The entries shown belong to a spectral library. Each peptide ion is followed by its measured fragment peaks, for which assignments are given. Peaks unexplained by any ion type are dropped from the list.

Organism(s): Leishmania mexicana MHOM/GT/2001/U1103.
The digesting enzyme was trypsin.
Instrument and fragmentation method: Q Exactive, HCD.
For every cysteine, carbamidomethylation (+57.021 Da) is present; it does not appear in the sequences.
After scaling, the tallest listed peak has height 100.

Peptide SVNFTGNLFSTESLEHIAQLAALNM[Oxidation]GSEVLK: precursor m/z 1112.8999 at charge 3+
- 187.1078   70 (b2)
- 260.1966   28 (y2)
- 273.1191   24 (int TGN)
- 285.1557   12 (int GNL)
- 301.1512   100 (b3)
- 345.1541   21 (int NFT-H2O)
- 359.2644   16 (y3)
- 363.1650   19 (int NFT)
- 380.1919   12 (int LEH)
- 386.2034   13 (int TGNL)
- 420.2258   12 (a4)
- 448.2213   19 (b4)
- 488.3080   12 (y4)
- 632.3627   29 (y6)
- 703.3140   13 (b7-NH3)
- 715.3992   21 (y7-CH4SO)
- 779.3917   22 (y7)
- 816.3906   13 (b8-NH3)
- 829.4427   37 (y8-CH4SO)
- 833.4153   13 (b8)
- 893.4476   26 (y8)
- 942.5273   25 (y9-CH4SO)
- 1006.5239   20 (y9)
- 1013.5676   30 (y10-CH4SO)
- 1077.5586   33 (y10)
- 1084.6023   36 (y11-CH4SO)
- 1148.5950   37 (y11)
- 1261.6704   17 (y12)
- 1396.7827   39 (y14-CH4SO)
- 1460.7836   26 (y14)
- 1461.7848   28 (y14 13C)
- 1646.9182   12 (y16-CH4SO)
- 1647.9125   14 (y16-CH4SO 13C)
Conf.: very strong, 99%

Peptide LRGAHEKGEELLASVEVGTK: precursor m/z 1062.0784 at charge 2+
- 201.1238   10 (int VE-CO)
- 229.1182   14 (int VE)
- 230.1494   13 (y2-H2O)
- 243.1330   10 (int EL)
- 248.1608   35 (y2)
- 253.1661   9 (b2-NH3)
- 286.1389   9 (int EVG)
- 305.1819   100 (y3)
- 316.1523   8 (int SVE)
- 387.1895   11 (int ASVE)
- 398.2496   10 (b4)
- 404.2500   76 (y4)
- 515.2836   28 (y5-H2O)
- 518.2825   9 (b5-NH3)
- 533.2906   36 (y5)
- 535.3077   32 (b5)
- 610.8198   8 (b11 2+)
- 636.3561   9 (a6)
- 664.3505   28 (b6)
- 667.3521   10 (b12 2+)
- 667.8599   10 (b12 2+ 13C)
- 719.3934   13 (y7)
- 721.3945   10 (y14-H2O 2+)
- 746.3973   10 (b14 2+)
- 790.4162   11 (y8)
- 792.4467   33 (b7)
- 860.4584   9 (b16 2+)
- 1053.0575   8 (prec-H2O 2+)
- 1107.5577   10 (b10)
- 1108.5677   14 (b10 13C)
- 1333.7295   14 (b12)
- 1334.7258   14 (b12 13C)
- 1691.8923   14 (a16)
- 1719.8800   32 (b16)
Conf.: very strong, 99%

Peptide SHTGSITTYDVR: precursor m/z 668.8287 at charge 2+
- 197.1030   16 (a2)
- 207.0873   8 (b2-H2O)
- 225.0981   100 (b2)
- 239.1135   5 (int HT)
- 257.1605   6 (y2-NH3)
- 258.1453   2 (int GSI)
- 274.1873   96 (y2)
- 283.1388   1 (b6-H2O 2+)
- 308.1341   2 (b3-H2O)
- 326.1458   12 (b3)
- 380.1426   2 (int TYD)
- 383.1687   2 (b4)
- 389.2143   2 (y3)
- 452.1888   2 (b5-H2O)
- 535.2480   2 (y4-NH3)
- 565.2718   2 (b6-H2O)
- 653.3277   2 (y5)
- 754.3758   11 (y6)
- 867.4565   6 (y7)
- 954.4930   6 (y8)
- 993.5026   5 (y9-H2O)
- 1011.5112   35 (y9)
- 1045.4617   3 (b10-H2O)
- 1063.4664   2 (b10)
- 1094.5574   12 (y10-H2O)
- 1095.5289   2 (y10-NH3)
- 1112.5590   44 (y10)
Conf.: very strong, 99%